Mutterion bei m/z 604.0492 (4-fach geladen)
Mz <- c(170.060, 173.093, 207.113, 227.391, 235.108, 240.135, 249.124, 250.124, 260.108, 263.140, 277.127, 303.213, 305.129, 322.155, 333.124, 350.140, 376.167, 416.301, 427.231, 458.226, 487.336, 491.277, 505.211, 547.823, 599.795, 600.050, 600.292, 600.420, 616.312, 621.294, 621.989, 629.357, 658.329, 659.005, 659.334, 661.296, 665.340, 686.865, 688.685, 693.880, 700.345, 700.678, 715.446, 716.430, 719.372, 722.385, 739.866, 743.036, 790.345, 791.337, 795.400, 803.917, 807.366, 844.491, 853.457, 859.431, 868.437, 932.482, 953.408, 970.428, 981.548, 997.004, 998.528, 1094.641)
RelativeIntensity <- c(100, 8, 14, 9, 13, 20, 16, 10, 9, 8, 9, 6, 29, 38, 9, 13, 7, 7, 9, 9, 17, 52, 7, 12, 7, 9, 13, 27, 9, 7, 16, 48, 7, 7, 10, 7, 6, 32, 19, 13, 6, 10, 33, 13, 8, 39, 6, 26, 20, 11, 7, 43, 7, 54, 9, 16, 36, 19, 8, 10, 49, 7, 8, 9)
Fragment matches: 303.213 y2; 416.301 y3; 487.336 y4; 600.420 y5; 715.446 y6; 844.491 y7; 981.548 y8; 491.277 y8²⁺; 1094.641 y9; 547.823 y9²⁺; 629.357 y10²⁺; 686.865 y11²⁺; 722.385 y12²⁺; 803.917 y13²⁺; 868.437 y14²⁺; 932.482 y15²⁺; 621.989 y15³⁺; 997.004 y16²⁺; 688.685 y17³⁺; 743.036 y18³⁺; 807.366 b6; 970.428 b7; 795.400 y13-NH3²⁺; 859.431 y14-H2O²⁺; 661.296 b5-NH3; 790.345 b6-NH3; 953.408 b7-NH3; 322.155 a2; 599.795 precursor-NH3⁴⁺; 207.113 internal YA-CO; 235.108 internal YA; 458.226 internal AEKE; 600.050 precursor-NH3⁴⁺ M+1
Best hit: WYAEKEYADYLHEDLAIRK
How sure: 99%
Alternatives: none
Molecular formula: C112H161N27O33
Calculated mass: 2412.1750 Da
Explained intensity: 64%
Bond coverage: 17 of 18
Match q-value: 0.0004
Precursor neutral mass: 2412.168 Da

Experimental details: Organism of origin: Streptococcus pneumoniae D39. Digestion: trypsin. Data acquired on Orbitrap Exploris 480.